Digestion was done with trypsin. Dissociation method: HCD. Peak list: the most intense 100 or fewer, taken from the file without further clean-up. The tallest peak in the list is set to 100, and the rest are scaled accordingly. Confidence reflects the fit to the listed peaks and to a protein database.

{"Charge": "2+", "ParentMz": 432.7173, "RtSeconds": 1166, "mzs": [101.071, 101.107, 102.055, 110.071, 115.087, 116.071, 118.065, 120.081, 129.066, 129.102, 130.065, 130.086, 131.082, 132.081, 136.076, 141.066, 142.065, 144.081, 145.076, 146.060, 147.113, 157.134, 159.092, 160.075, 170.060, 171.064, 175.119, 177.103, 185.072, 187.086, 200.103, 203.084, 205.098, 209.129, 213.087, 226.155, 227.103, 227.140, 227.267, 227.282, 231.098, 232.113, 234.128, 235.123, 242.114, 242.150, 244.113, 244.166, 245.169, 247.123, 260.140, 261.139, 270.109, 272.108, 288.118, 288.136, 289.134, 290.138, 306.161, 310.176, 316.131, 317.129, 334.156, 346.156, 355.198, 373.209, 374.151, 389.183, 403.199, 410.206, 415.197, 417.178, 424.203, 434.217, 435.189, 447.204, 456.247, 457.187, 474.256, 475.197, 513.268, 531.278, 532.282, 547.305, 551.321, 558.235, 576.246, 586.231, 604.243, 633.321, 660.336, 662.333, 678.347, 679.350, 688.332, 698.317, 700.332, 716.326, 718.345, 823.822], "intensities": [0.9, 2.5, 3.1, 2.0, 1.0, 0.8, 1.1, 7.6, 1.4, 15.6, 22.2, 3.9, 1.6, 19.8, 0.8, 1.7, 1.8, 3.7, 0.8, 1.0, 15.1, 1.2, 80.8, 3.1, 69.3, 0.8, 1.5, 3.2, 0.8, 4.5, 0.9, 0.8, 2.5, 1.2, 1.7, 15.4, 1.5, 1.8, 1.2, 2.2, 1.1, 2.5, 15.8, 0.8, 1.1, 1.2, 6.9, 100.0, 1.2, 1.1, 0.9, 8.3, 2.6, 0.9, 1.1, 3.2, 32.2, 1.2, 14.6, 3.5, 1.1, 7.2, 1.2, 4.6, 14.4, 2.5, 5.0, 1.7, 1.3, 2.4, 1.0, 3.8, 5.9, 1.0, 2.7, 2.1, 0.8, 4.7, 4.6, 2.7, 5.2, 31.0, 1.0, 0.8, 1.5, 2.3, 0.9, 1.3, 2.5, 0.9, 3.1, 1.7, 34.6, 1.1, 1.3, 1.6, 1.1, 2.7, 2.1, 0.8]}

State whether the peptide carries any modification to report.
None to report.

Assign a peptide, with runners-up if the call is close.
1) WFGTEPK (99%)

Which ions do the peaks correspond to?
y(2) 244.166; Imm-W 159.092; y(6) 678.347; y(5) 531.278; y(1)-H2O 129.102; y(2)-H2O 226.155; y(1) 147.113; a(2) 306.161; y(3)-H2O 355.198; Imm-F 120.081; precursor-NH3^2+ 424.203; y(5)-H2O 513.268; y(4) 474.256; y(1)-NH3 130.086; int FG-CO 177.103; Imm-E 102.055; y(6)-H2O 660.336; int FGTE 435.189; int GTE-H2O 270.109; int FG 205.098; y(3) 373.209; Imm-K 101.107; y(2)-NH3 227.140; int TE-H2O 213.087; int EP 227.103; y(2) 13C 245.169; b(2) 334.156; y(6) 13C 679.350; int GTE 288.118; int TE 231.098; y(5) 13C 532.282; y(4)-H2O 456.247